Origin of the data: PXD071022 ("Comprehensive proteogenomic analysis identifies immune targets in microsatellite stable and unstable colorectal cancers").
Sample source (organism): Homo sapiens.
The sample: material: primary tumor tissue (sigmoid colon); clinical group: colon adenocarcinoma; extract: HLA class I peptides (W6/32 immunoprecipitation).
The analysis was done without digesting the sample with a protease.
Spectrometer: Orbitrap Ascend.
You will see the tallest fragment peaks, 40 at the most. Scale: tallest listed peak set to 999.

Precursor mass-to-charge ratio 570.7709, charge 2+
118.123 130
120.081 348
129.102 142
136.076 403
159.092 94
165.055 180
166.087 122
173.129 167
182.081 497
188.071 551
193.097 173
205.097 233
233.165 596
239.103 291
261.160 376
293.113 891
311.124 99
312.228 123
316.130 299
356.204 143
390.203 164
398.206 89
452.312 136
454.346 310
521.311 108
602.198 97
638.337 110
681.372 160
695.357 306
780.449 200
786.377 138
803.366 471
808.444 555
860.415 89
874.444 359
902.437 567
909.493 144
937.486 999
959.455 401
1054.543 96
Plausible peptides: {"SEDRPFAVGY": "90%"}
Modified residues: none
Theoretical neutral mass: 1139.5247 Da
Precursor error: +2.2 ppm
Cleavages seen: 3 of 9
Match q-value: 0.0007
Organism: Homo sapiens
Precursor neutral mass: 1139.527 Da
Assignments:
118.123 130 unassigned
120.081 348 imm(F)
129.102 142 unassigned
136.076 403 imm(Y)
159.092 94 unassigned
165.055 180 unassigned
166.087 122 unassigned
173.129 167 unassigned
182.081 497 y1+
188.071 551 unassigned
193.097 173 unassigned
205.097 233 unassigned
233.165 596 unassigned
239.103 291 y2+
261.160 376 unassigned
293.113 891 unassigned
311.124 99 unassigned
312.228 123 unassigned
316.130 299 unassigned
356.204 143 unassigned
390.203 164 unassigned
398.206 89 unassigned
452.312 136 unassigned
454.346 310 unassigned
521.311 108 unassigned
602.198 97 unassigned
638.337 110 unassigned
681.372 160 unassigned
695.357 306 unassigned
780.449 200 unassigned
786.377 138 unassigned
803.366 471 b7+
808.444 555 unassigned
860.415 89 unassigned
874.444 359 a8+
902.437 567 b8+
909.493 144 unassigned
937.486 999 unassigned
959.455 401 b9+
1054.543 96 unassigned